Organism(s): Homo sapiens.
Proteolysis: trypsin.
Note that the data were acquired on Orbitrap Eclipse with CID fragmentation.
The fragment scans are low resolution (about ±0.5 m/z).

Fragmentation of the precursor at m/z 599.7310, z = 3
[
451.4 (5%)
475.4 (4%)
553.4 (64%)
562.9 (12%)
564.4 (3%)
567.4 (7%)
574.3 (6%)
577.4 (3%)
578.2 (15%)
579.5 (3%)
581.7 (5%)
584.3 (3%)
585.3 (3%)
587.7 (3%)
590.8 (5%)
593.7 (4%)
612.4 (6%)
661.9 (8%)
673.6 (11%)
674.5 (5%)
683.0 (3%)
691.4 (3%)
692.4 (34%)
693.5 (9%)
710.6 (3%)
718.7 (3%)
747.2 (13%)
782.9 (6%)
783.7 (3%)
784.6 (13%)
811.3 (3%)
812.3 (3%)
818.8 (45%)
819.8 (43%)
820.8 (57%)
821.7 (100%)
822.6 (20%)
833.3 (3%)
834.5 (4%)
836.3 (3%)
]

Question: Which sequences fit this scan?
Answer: (+304.21)-GLVVK(+304.21)PGSK(+304.21) [secure]

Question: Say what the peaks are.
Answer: 451.4 is y1, 475.4 is b2, 553.4 is b5^2, 562.9 is y5^2, 577.4 is y3-H2O, 612.4 is y6^2, 673.6 is b4, 692.4 is y4, 693.5 is y4 13C

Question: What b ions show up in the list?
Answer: b2, b4 and b5.